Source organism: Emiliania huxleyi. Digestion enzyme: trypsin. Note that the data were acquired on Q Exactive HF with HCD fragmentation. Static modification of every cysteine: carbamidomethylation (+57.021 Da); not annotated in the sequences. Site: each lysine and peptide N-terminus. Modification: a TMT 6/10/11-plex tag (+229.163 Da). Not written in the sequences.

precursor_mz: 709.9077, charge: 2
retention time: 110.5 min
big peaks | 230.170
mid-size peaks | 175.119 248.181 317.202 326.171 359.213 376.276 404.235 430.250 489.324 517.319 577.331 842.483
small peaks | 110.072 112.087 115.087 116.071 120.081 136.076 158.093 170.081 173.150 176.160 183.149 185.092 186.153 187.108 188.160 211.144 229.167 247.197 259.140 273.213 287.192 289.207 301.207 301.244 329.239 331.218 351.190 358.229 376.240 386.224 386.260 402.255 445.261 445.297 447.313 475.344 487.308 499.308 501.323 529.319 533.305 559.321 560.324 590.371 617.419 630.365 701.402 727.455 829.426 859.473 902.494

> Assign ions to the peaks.
230.17 intact tag, 577.33 y(5)+, 404.24 b(2)+, 517.32 b(3)+, 175.12 y(1)+, 842.48 b(6)+, 317.20 b(1)+, 326.17 int(PID), 489.32 a(3)+, 158.09 y(1)-NH3+, 376.24 a(2)+, 902.49 y(8)+, 289.21 a(1)+, 386.22 b(2)-H2O+, 259.14 y(2)-NH3+, 499.31 b(3)-H2O+, 559.32 y(5)-H2O+, 727.46 b(5)+, 112.09 immonium R-NH3

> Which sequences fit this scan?
SSLPIDVTTTR 99%

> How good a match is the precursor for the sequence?
That is an error of +2.0 ppm, since the calculated m/z is 709.9063.